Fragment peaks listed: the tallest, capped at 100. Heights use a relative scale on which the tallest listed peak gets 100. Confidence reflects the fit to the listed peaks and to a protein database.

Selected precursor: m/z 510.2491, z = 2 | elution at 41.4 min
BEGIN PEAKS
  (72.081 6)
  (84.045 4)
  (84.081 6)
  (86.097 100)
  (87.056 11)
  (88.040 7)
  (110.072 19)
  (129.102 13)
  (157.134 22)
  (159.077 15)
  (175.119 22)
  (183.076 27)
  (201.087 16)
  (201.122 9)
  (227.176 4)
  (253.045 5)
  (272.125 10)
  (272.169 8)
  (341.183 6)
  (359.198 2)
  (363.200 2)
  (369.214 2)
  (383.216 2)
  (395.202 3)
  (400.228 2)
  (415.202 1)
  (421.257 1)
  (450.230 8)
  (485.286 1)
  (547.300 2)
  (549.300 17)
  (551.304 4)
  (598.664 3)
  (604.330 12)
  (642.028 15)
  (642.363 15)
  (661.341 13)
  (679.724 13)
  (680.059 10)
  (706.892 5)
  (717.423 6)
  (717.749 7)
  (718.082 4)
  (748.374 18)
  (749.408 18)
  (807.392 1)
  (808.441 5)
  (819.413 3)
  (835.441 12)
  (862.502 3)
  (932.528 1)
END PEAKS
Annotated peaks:
mz,ion
84.045,Q-NH3 immonium
175.119,y1+
183.076,b2-H2O+
201.087,b2+
272.125,b3+
272.169,y2+
400.228,y3+
547.300,y4+
661.341,y6+
748.374,y7+
819.413,y8+
Putative peptide: [Acetyl]-SAASGGFQPR (prob. 0.99)
Formula: C43H66N14O15
Intensity explained: 24%
Bonds covered: 7 of 9
Source protein: Ribosomal RNA small subunit methyltransferase NEP1 (Emg1, O35130)
Location: 2-11
Organism: Mus musculus
Precursor neutral mass: 1018.484 Da
Stretches of unproven order: S1-A2

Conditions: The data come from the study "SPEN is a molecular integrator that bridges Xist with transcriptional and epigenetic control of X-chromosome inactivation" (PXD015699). Species of origin: Mus musculus. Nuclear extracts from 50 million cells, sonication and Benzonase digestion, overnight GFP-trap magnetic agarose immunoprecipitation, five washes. Sample details: material: nuclear extract; extract: GFP-trap immunoprecipitate. Protease used: trypsin. Instrument: Q Exactive HF-X (fragmentation by HCD).